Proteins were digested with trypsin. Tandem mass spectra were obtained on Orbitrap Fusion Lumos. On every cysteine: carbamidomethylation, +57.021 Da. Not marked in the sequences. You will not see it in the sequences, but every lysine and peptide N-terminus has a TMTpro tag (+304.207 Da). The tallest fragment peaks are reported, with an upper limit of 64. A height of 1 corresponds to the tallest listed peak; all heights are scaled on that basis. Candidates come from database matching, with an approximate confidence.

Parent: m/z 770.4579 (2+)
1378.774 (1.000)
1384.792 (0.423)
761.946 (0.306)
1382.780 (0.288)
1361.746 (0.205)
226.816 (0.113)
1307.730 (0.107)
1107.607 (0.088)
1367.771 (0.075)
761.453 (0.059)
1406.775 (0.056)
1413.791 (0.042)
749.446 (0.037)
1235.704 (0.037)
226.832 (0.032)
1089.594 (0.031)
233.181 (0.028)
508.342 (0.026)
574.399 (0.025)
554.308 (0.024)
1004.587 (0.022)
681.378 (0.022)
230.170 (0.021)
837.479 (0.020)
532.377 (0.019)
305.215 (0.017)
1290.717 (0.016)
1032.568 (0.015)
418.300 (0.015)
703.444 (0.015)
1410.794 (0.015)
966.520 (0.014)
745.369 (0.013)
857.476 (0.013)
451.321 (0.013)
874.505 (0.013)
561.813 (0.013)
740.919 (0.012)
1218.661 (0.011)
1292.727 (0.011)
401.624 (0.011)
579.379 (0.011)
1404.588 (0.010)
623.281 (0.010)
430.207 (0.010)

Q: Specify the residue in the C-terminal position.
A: It is lysine (K).

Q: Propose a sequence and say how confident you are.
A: LREGNSAGK
Confidence: 0.99

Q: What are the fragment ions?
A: 305.215 = intact tag; 418.300 = b1; 451.321 = y1; 508.342 = y2; 561.813 = y8²⁺; 574.399 = b2; 579.379 = y3; 703.444 = b3; 761.453 = parent-H2O²⁺; 761.946 = parent-NH3²⁺; 837.479 = y6; 857.476 = b5-NH3; 874.505 = b5; 966.520 = y7; 1004.587 = a7; 1032.568 = b7; 1089.594 = b8

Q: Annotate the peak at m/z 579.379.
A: Assignment for m/z 579.379: y3, i.e. the last 3 residues (AGK), charge 1+.

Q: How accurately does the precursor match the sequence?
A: theoretical_mz=770.4586; error=-0.9 ppm.

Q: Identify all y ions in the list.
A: y1, y2, y3, y6, y7 and y8.